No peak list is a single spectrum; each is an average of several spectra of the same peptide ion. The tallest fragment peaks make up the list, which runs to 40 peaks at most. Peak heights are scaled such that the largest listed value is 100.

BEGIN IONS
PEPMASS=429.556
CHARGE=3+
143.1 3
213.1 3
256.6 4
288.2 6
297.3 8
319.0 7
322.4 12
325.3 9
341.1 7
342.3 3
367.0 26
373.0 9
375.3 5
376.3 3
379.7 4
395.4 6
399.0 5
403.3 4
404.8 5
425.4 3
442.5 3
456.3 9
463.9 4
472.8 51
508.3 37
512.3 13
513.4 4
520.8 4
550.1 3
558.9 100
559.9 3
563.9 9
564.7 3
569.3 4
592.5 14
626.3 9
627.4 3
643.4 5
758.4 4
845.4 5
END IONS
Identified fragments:
143.1 a2
288.2 y2
322.4 y5^2+
325.3 b4-H2O
367.0 y10-H2O^3+
373.0 y10^3+
425.4 y3
472.8 y8^2+
508.3 y9^2+
512.3 y4
513.4 y4 isotope
558.9 y10^2+
626.3 y5-NH3 or b7-H2O
643.4 y5
758.4 y6
845.4 y7
Rank 1: GLTAVSDMSHIR
Confidence in the match: confident
Alternative assignments: none close
Theoretical neutral mass: 1285.6449 Da; From protein: Ribonucleoside-diphosphate reductase 2 subunit alpha (nrdE, P39452); Residues: 441-452; Order not shown by the fragments: G1-L2, I11-R12

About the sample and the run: Sample species: Escherichia coli. Fragmentation type: CID. Fragment masses are of low resolution, good to about 0.5 m/z.